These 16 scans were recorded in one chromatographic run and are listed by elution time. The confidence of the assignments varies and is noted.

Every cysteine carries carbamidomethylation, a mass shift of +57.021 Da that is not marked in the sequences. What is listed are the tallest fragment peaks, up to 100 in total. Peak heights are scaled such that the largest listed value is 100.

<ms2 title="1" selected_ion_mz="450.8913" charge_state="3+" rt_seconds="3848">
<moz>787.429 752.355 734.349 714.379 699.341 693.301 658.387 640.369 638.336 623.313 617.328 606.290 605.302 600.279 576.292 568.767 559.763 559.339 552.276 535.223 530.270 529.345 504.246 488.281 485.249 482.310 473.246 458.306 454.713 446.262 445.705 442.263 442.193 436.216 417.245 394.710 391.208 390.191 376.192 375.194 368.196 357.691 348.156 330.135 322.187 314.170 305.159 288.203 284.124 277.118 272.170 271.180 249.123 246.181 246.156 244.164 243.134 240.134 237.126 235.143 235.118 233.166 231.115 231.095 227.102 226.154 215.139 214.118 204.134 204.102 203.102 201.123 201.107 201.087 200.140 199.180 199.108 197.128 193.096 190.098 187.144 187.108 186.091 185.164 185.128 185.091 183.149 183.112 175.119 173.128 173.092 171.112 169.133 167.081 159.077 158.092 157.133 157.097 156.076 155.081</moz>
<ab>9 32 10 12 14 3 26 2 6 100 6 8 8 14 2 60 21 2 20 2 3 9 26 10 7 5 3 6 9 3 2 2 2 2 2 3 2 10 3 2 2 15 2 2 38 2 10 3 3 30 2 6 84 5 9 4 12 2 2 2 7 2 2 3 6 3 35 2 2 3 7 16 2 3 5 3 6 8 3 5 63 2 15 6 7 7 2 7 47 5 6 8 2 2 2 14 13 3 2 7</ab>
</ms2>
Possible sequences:
- TLEVEVQGPGSGR with a sodium ion in place of a proton (+21.982 Da) (unlocalised): good, 85%
What each peak is: y1-NH3 at 158.092, y1 at 175.119, a2 at 187.144, b2-H2O at 197.128, b2 at 215.139, y5(2+) at 237.126, y4 at 376.192, y9-H2O(2+) at 445.705, y9(2+) at 454.713, y5 at 473.246, y10(2+) at 504.246, y6 at 530.270, y11-H2O(2+) at 559.763, y11(2+) at 568.767

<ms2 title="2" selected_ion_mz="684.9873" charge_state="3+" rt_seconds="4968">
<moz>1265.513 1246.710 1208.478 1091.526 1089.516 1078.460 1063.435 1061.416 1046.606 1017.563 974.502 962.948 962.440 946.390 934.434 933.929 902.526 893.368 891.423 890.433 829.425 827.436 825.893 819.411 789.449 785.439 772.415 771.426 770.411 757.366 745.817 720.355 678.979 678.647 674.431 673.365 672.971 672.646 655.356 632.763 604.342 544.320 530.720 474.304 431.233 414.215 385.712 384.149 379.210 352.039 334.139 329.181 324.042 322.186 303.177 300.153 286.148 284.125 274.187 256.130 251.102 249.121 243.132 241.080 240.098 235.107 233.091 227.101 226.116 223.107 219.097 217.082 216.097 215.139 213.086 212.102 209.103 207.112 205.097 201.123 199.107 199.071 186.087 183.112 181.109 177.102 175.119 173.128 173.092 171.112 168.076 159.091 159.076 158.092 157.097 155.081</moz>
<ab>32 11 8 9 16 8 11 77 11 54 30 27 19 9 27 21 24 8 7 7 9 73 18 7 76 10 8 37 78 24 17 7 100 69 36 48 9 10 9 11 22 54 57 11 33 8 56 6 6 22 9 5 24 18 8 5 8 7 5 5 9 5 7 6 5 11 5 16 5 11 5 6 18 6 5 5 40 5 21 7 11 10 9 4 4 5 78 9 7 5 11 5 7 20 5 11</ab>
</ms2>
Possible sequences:
- QGSEERFEDFGPELQQR via the M+1 peak: firm, 99%
What each peak is: GP internal at 155.081, a2 at 158.092, b2-H2O at 168.076, y1 at 175.119, FG-CO internal at 177.102, b2 at 186.087, SE-H2O internal at 199.071, PE-CO internal at 199.107, FG internal at 205.097, EL-CO internal at 215.139, SE internal at 217.082, PE internal at 227.101, EL internal at 243.132, GPE internal at 284.125, y2-NH3 at 286.148, y2 at 303.177, b4-H2O at 384.149, y6(2+) at 385.712, y7(2+) at 414.215, y3 at 431.233, b9-H2O(2+) at 530.720, y4 at 544.320, b11-H2O(2+) at 632.763, y5-H2O at 655.356, y5 at 673.365, precursor-H2O(3+) at 678.647, precursor-NH3(3+) at 678.979, b13-H2O(2+) at 745.817, y6 at 770.411, y13(2+) at 825.893, y7 at 827.436, y15(2+) at 933.929, y15(2+) iso1 at 934.434, b8-NH3 at 946.390, y16(2+) at 962.440, y16(2+) iso1 at 962.948, y8 at 974.502, b9-NH3 at 1061.416, y9 at 1089.516, b10-NH3 at 1208.478, b11-NH3 at 1265.513

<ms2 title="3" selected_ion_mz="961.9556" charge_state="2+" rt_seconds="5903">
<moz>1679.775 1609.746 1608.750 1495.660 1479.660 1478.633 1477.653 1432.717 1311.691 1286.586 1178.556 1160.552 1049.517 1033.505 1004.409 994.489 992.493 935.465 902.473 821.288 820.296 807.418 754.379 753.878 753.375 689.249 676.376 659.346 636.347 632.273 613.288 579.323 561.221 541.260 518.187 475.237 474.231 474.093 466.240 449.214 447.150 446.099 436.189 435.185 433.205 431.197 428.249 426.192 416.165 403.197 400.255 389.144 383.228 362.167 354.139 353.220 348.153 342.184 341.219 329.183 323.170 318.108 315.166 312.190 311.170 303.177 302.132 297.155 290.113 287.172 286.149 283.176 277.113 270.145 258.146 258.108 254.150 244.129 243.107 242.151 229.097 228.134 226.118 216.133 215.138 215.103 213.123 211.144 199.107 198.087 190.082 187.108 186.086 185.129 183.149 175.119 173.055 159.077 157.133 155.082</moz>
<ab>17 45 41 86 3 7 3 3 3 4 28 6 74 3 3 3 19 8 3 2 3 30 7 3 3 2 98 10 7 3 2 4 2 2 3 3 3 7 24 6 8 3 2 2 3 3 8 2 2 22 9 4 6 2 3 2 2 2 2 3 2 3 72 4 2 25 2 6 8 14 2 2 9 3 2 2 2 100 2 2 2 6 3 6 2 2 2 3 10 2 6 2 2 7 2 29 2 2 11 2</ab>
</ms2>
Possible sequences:
- SGVAIN(-17.03)GYEGGQMPLYQR: fair, 70%
What each peak is: AI-CO internal at 157.133, y1 at 175.119, PL-CO internal at 183.149, AI internal at 185.129, GQ internal at 186.086, PL internal at 211.144, a3 at 216.133, b3-H2O at 226.118, GVA internal at 228.134, GGQ internal at 243.107, b3 at 244.129, y2-NH3 at 286.149, a4 at 287.172, b4-H2O at 297.155, y2 at 303.177, b4 at 315.166, N(-17.03)GY internal at 318.108, GVAI internal at 341.219, MPL internal at 342.184, a5 at 400.255, b5 at 428.249, N(-17.03)GYE internal at 447.150, y3-NH3 at 449.214, y3 at 466.240, y4 at 579.323, y5-NH3 at 659.346, y5 at 676.376, y6 at 807.418, y8 at 992.493, y9 at 1049.517, y10-H2O at 1160.552, y10 at 1178.556, y13-H2O at 1477.653, y13-NH3 at 1478.633, y13 at 1495.660, y14 at 1608.750, y14 iso1 at 1609.746, y15 at 1679.775

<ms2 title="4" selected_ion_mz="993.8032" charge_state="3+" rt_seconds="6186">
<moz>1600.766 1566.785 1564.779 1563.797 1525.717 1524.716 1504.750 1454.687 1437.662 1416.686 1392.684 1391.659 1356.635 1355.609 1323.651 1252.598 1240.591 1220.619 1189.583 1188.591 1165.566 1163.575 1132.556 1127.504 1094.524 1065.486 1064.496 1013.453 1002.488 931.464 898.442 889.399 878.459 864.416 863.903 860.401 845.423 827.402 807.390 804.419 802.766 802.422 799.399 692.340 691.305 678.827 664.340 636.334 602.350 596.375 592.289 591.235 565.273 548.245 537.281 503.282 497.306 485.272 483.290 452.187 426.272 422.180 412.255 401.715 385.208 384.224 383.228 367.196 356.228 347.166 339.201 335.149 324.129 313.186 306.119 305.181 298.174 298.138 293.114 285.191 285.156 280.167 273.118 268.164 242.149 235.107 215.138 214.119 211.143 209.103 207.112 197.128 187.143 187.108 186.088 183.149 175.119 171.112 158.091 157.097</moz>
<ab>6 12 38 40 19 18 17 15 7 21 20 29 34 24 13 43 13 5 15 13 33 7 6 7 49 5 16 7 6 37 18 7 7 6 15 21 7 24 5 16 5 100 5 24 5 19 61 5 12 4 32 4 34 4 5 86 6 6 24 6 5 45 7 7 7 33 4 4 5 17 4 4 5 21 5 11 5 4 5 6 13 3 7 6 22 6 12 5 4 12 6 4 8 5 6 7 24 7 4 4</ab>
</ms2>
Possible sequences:
- HADQLVYADNLDVSNASAYEPIGISCR via the M+1 peak: firm, 99%
What each peak is: y1-NH3 at 158.091, IG internal at 171.112, y1 at 175.119, PI-CO internal at 183.149, NA internal at 186.088, VS internal at 187.108, YA-CO internal at 207.112, b2 at 209.103, PI internal at 211.143, YA internal at 235.107, QL internal at 242.149, PIG internal at 268.164, SNA internal at 273.118, YE internal at 293.114, b3-H2O at 306.119, b3 at 324.129, y2 at 335.149, y7(2+) at 401.715, y3 at 422.180, b4 at 452.187, b5-NH3 at 548.245, b5 at 565.273, y5 at 592.289, b6 at 664.340, y7 at 802.422, b7 at 827.402, b16(2+) at 863.903, b8 at 898.442, y8 at 931.464, y9 at 1094.524, b10 at 1127.504, y10 at 1165.566, b11 at 1240.591, y11 at 1252.598, b12 at 1355.609, b13 at 1454.687, y14 at 1524.716, y14 iso1 at 1525.717

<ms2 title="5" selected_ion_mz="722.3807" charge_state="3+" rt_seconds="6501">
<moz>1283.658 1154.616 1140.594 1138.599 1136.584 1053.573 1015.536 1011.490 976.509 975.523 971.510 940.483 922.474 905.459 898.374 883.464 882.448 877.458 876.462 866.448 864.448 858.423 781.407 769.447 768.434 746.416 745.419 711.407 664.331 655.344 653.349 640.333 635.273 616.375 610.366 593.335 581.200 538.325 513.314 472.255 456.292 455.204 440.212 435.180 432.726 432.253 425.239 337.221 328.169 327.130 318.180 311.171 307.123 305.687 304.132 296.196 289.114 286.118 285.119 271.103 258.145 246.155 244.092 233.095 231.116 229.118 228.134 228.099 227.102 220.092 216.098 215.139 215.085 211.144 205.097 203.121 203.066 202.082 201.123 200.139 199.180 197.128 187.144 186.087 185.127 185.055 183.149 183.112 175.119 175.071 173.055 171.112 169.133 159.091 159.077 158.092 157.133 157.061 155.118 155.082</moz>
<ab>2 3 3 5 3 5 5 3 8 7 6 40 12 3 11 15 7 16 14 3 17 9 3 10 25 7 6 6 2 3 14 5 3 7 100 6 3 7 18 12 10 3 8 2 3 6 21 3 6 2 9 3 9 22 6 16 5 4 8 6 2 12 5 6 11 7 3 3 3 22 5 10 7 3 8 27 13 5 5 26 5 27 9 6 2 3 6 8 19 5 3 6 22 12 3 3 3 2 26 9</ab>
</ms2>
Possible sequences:
- VMPVVEIDGATLGDGTPGPIAR: firm, 99%
What each peak is: y1-NH3 at 158.092, y1 at 175.119, a2 at 203.121, b2 at 231.116, DGA internal at 244.092, y2 at 246.155, PVV internal at 296.196, y6(2+) at 305.687, b3 at 328.169, PVVE internal at 425.239, y4 at 456.292, y5 at 513.314, PVVEI internal at 538.325, y6-NH3 at 593.335, y6 at 610.366, PVVEID internal at 653.349, b6 at 655.344, y7 at 711.407, b7 at 768.434, b8 at 883.464, b9-H2O at 922.474, b9 at 940.483, y11 at 1053.573, y12 at 1154.616

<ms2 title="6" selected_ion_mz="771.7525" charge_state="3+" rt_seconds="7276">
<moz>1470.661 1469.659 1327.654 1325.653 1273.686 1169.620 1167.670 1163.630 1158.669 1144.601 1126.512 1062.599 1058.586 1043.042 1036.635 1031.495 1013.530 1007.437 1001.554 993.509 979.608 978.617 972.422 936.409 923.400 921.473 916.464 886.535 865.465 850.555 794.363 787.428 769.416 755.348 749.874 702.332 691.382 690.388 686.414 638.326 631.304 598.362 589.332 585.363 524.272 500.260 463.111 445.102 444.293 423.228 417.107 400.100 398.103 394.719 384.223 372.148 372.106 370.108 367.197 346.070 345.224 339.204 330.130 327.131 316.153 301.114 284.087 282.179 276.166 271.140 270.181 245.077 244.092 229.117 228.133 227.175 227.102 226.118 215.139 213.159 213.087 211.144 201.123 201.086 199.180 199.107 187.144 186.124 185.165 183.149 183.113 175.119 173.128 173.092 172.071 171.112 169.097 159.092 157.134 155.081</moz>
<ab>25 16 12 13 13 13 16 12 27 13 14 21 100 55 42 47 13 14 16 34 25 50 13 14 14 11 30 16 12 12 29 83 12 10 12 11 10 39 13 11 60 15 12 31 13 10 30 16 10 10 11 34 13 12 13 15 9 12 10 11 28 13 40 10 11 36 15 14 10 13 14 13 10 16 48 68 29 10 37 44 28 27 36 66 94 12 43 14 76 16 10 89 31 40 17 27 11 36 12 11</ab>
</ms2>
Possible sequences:
- LLVTGRPIWMLDEPTVSLDR via the M+2 peak: firm, 99%
What each peak is: W immonium at 159.092, y1 at 175.119, a2 at 199.180, b2 at 227.175, SLD internal at 316.153, y5 at 589.332, y11(2+) at 638.326, y6 at 690.388, y7-H2O at 769.416, y7 at 787.428, b8 at 850.555, y8 at 916.464, y17(2+) at 993.509, y9 at 1031.495, b9 at 1036.635, y18(2+) at 1043.042, y10 at 1144.601, b10 at 1167.670

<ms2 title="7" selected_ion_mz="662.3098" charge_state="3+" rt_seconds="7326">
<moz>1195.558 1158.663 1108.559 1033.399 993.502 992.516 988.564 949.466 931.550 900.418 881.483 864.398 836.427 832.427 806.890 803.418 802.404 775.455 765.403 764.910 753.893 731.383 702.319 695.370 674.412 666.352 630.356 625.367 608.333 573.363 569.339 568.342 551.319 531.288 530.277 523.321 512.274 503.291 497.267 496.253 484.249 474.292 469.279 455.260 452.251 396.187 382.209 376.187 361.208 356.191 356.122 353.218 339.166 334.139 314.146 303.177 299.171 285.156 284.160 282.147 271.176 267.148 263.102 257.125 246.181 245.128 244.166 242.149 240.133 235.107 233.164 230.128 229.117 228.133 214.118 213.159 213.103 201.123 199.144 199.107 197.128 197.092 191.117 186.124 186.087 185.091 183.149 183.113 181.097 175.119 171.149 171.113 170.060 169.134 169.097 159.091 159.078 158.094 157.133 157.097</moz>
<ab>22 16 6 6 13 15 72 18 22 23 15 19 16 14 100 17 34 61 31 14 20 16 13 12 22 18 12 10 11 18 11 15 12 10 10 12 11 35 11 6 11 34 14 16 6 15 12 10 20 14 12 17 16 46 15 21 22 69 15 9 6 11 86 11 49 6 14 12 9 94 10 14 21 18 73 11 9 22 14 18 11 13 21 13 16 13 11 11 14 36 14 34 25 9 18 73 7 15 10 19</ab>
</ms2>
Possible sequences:
- WADPLWSDGVAFDQVTR, carrying a sodium ion in place of a proton (+21.982 Da) at an undetermined site: tentative, 40%
What each peak is: y1-NH3 at 158.094, W immonium at 159.091, y1 at 175.119, a2 at 230.128, y4 at 503.291, y14(2+) at 806.890, y7 at 836.427, y15(2+) at 864.398, y9 at 992.516

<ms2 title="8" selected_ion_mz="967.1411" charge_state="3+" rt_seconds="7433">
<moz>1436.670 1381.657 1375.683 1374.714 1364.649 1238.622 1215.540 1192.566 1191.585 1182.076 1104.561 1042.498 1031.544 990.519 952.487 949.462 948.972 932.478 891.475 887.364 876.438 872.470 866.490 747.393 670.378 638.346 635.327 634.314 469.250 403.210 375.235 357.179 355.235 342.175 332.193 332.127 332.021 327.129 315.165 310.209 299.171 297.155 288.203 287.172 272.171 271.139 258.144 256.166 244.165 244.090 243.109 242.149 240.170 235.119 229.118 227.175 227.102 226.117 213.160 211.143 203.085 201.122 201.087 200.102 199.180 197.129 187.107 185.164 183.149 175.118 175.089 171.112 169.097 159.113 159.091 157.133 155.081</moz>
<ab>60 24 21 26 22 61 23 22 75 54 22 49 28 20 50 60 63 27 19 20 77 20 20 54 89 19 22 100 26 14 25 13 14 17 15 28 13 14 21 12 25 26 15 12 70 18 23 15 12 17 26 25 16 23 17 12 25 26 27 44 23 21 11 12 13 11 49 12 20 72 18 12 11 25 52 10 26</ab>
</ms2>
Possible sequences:
- MAEVPHLIDLQDVGGMSDIEIGSDSIR via the M+2 peak: good, 90%
What each peak is: a2 at 175.089, y1 at 175.118, b2 at 203.085, IGS internal at 258.144, y2 at 288.203, b3 at 332.127, DLQ internal at 357.179, y3 at 375.235, y6 at 634.314, y7 at 747.393, y8 at 876.438, b8 at 891.475, y10 at 1104.561, y11 at 1191.585, y14 at 1436.670

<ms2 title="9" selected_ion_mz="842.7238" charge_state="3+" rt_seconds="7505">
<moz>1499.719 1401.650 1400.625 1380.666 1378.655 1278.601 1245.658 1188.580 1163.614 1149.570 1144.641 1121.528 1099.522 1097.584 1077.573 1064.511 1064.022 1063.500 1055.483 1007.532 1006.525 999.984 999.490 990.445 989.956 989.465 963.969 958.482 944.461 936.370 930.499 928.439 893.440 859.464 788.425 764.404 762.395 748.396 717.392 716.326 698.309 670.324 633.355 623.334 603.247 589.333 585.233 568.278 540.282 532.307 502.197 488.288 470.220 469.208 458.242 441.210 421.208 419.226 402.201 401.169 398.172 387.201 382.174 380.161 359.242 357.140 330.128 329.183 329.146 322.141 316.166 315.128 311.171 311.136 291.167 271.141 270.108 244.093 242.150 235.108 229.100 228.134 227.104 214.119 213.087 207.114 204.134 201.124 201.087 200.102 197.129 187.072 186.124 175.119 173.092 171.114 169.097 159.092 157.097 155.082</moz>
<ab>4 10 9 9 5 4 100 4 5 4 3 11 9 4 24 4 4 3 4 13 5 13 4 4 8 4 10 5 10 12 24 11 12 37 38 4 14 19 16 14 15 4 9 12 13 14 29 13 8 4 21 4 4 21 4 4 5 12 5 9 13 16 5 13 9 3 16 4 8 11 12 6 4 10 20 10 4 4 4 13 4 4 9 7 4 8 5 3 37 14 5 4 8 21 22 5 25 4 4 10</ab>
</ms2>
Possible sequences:
- AEEAQAAGADIVGAEDLMETIQSGK with a sodium ion in place of a proton (+21.982 Da); the site is not settled: good, 90%
What each peak is: a2 at 173.092, y2-H2O at 186.124, b2 at 201.087, y2 at 204.134, y3 at 291.167, b3 at 330.128, b4 at 401.169, y4-NH3 at 402.201, y4 at 419.226, y5 at 532.307, y6 at 633.355, y7 at 762.395, y8 at 893.440, y18(2+) at 928.439, y19(2+) at 963.969, y20(2+) at 999.490, y9 at 1006.525, y21(2+) at 1063.500, y13 at 1400.625, y14 at 1499.719

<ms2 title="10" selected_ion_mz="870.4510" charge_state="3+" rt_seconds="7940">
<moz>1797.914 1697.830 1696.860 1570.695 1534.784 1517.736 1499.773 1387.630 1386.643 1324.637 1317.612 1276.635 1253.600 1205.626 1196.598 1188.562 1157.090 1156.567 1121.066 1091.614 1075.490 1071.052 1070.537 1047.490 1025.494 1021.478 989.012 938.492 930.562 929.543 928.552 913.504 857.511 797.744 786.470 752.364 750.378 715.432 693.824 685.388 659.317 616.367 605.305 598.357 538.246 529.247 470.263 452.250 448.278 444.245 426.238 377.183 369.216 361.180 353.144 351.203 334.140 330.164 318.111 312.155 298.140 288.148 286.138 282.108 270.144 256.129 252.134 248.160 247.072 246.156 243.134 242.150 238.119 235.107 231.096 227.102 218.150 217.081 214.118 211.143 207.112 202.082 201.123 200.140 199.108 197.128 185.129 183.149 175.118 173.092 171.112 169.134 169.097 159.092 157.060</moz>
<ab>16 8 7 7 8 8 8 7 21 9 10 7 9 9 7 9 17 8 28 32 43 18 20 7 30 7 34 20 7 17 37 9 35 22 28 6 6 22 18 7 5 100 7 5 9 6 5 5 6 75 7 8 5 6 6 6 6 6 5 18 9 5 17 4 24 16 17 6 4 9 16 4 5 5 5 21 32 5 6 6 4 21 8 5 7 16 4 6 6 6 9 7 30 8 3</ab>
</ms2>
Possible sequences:
- MRPITDMTELESLYAAAVPASLTK via the M+1 peak: firm, 99%
What each peak is: AAA internal at 214.118, PAS-H2O internal at 238.119, AAV internal at 242.150, y2 at 248.160, PAS internal at 256.129, b2 at 288.148, ITD-H2O internal at 312.155, ITD internal at 330.164, PASL internal at 369.216, YAAA internal at 377.183, y4 at 448.278, PASLT internal at 470.263, b9-H2O(2+) at 529.247, b9(2+) at 538.246, y6-H2O at 598.357, y6 at 616.367, b11(2+) at 659.317, b12-H2O(2+) at 693.824, y7 at 715.432, b13-H2O(2+) at 750.378, y8 at 786.470, y9 at 857.511, y10 at 928.552, a9 at 1047.490, b9 at 1075.490, y11 at 1091.614, b10 at 1188.562, b11 at 1317.612, b12-H2O at 1386.643, b12-NH3 at 1387.630, b13 at 1517.736

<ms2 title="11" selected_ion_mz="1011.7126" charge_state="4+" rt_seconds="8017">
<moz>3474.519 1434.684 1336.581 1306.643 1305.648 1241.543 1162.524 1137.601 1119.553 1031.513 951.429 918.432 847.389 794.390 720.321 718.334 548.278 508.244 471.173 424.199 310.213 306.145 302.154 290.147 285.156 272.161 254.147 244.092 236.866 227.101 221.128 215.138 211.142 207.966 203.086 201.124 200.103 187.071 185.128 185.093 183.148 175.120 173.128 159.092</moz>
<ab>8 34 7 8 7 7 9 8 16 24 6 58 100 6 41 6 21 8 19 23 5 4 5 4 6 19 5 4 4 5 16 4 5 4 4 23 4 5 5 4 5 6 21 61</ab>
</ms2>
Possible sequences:
- TFGFAGGRPDIWEPEEDIYWGSEGEWLAPSDTANSR via the M+1 peak: good, 90%
What each peak is: W immonium at 159.092, y1 at 175.120, PS internal at 185.093, LA internal at 185.128, EG internal at 187.071, a2 at 221.128, EP internal at 227.101, b3 at 306.145, y8(2+) at 424.199, PEED internal at 471.173, y5 at 548.278, b8 at 794.390, y8 at 847.389, y9 at 918.432, y10 at 1031.513, b11 at 1119.553, b12 at 1305.648, b12 iso1 at 1306.643, b13 at 1434.684

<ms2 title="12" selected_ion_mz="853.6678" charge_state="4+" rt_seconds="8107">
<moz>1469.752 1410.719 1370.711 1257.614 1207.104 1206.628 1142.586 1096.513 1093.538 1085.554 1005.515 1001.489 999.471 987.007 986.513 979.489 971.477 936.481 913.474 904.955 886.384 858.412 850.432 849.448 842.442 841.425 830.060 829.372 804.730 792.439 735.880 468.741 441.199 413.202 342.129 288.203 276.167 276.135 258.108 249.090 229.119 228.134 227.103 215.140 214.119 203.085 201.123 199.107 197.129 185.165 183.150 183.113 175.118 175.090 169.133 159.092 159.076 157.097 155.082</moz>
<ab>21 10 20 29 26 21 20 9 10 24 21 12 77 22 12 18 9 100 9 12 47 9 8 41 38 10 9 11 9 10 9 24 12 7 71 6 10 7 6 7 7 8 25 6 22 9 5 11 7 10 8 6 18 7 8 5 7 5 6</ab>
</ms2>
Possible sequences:
- MAEAFHAAGIPEDVFQN(+0.98)IVLDHDTTAELISR: fair, 75%
What each peak is: a2 at 175.090, y1 at 175.118, IS-H2O internal at 183.113, PE-CO internal at 199.107, IS internal at 201.123, b2 at 203.085, PE internal at 227.103, N(+0.98)I internal at 229.119, FQ internal at 276.135, PED internal at 342.129, PEDV internal at 441.199, b8 at 829.372, y15(2+) at 849.448, b9 at 886.384, y16-NH3(2+) at 904.955, y16(2+) at 913.474, a10 at 971.477, y17(2+) at 987.007, b10 at 999.471, y9 at 1005.515, y19-NH3(2+) at 1085.554, b11 at 1096.513, y10 at 1142.586, y21(2+) at 1207.104, y11 at 1257.614, y12 at 1370.711, y13 at 1469.752

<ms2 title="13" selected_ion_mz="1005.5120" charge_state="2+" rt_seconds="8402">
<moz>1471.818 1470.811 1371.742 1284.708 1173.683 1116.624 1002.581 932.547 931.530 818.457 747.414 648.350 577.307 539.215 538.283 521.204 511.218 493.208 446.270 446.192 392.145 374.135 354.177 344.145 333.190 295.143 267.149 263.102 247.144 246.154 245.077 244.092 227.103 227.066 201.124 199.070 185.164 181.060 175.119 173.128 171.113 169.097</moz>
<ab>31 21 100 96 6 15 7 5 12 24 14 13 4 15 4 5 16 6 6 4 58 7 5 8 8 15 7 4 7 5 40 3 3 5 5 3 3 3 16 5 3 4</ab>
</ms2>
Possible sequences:
- EDFFVSPANALAVAMISAR via the M+1 peak: firm, 99%
What each peak is: PA internal at 169.097, AV internal at 171.113, IS-CO internal at 173.128, y1 at 175.119, IS internal at 201.124, b2-H2O at 227.066, b2 at 245.077, y2 at 246.154, FV internal at 247.144, DF internal at 263.102, FF-CO internal at 267.149, FF internal at 295.143, y3 at 333.190, PANA internal at 354.177, b3-H2O at 374.135, b3 at 392.145, y4 at 446.270, a4 at 511.218, b4-H2O at 521.204, b4 at 539.215, y5 at 577.307, y6 at 648.350, y7 at 747.414, y8 at 818.457, y9 at 931.530, y10 at 1002.581, y11 at 1116.624, y13 at 1284.708, y14 at 1371.742, y15 at 1470.811, y15 iso1 at 1471.818

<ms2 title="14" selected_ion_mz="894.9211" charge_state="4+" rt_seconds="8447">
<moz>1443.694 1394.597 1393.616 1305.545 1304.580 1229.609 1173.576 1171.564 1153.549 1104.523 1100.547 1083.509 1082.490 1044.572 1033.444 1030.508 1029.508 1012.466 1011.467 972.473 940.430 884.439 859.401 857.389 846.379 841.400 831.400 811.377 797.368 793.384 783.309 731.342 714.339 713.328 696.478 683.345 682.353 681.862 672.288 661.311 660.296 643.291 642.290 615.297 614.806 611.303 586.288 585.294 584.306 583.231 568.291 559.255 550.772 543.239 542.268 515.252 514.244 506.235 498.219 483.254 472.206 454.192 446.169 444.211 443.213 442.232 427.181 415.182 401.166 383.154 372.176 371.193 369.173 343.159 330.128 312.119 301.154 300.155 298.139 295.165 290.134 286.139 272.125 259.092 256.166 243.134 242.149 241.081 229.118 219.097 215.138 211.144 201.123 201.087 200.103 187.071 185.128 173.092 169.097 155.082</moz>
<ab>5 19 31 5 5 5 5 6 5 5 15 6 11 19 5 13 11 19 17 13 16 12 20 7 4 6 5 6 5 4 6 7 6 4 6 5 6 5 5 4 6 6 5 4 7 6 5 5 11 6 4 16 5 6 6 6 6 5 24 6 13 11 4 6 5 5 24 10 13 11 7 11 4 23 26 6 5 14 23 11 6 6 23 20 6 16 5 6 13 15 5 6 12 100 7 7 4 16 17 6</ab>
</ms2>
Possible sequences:
- AALDGMTAQLGAAGVDLGELEEAPAEEALAEEAAAEA with a sodium ion in place of a proton (+21.982 Da); the site is not settled: tentative, 40%
What each peak is: GAA internal at 200.103, y2 at 241.081, LGA internal at 242.149, b3 at 256.166, GVD internal at 272.125, LDG internal at 286.139, EAP internal at 298.139, ALD internal at 300.155, TAQ internal at 301.154, y3 at 312.119, EEA internal at 330.128, AGVD internal at 343.159, b4 at 371.193, ELE internal at 372.176, y4 at 383.154, AEEA internal at 401.166, DLGE internal at 415.182, EEAP internal at 427.181, LEEA internal at 443.213, y5 at 454.192, PAEEA internal at 498.219, b6 at 559.255, y6 at 583.231, PAEEAL internal at 611.303, b7-H2O at 642.290, b7 at 660.296, b8-H2O at 713.328, b8 at 731.342, y8 at 783.309, a9 at 831.400, b9-H2O at 841.400, b9 at 859.401, b10 at 972.473, b11-NH3 at 1012.466, b11 at 1029.508, b11 iso1 at 1030.508, b12-NH3 at 1083.509, b12 at 1100.547, b13 at 1171.564, y14 at 1393.616

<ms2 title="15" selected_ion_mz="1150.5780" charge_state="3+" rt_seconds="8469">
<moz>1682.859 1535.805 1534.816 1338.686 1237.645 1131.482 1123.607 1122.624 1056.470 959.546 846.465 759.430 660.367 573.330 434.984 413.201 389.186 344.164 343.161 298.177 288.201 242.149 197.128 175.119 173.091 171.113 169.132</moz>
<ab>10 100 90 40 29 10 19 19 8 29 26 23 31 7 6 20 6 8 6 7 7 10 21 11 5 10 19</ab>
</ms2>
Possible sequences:
- ATSTFGNENGLVYGLGLAM(+15.99)PVTDYLSVSGEVLR via the M+3 peak: fair, 70%
- ATSTFGNEN(+0.98)GLVYGLGLAM(+15.99)PVTDYLSVSGEVLR via the M+2 peak: speculative, 15%
The extra dalton could be deamidation or an isotope peak.
What each peak is, assuming the first: PV-CO internal at 169.132, GL internal at 171.113, b2 at 173.091, y1 at 175.119, PV internal at 197.128, GLA internal at 242.149, y2 at 288.201, PVT internal at 298.177, b4-H2O at 343.161, M(+15.99)PV internal at 344.164, GLAM(+15.99) internal at 389.186, PVTD internal at 413.201, y5 at 573.330, y6 at 660.367, y7 at 759.430, y8 at 846.465, y9 at 959.546, y10 at 1122.624, y11 at 1237.645, y12 at 1338.686, y14 at 1534.816

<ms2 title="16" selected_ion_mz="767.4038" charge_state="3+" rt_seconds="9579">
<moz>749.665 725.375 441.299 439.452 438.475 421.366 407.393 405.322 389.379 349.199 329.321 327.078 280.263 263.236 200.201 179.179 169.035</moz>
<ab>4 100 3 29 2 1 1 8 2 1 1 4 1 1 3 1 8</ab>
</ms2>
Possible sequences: not identified

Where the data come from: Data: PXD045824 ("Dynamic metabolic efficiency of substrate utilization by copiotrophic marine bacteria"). Species listed for the study: Alteromonas macleodii and Ruegeria pomeroyi DSS-3. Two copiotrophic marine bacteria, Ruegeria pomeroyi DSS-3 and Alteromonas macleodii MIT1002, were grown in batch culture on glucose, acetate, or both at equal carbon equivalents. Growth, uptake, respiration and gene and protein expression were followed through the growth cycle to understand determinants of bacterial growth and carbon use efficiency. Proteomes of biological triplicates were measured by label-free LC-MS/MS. The sample: strain: DSS-3; material: cells; medium: acetate. Enzymatic digestion was performed using trypsin. Recorded on Orbitrap Fusion.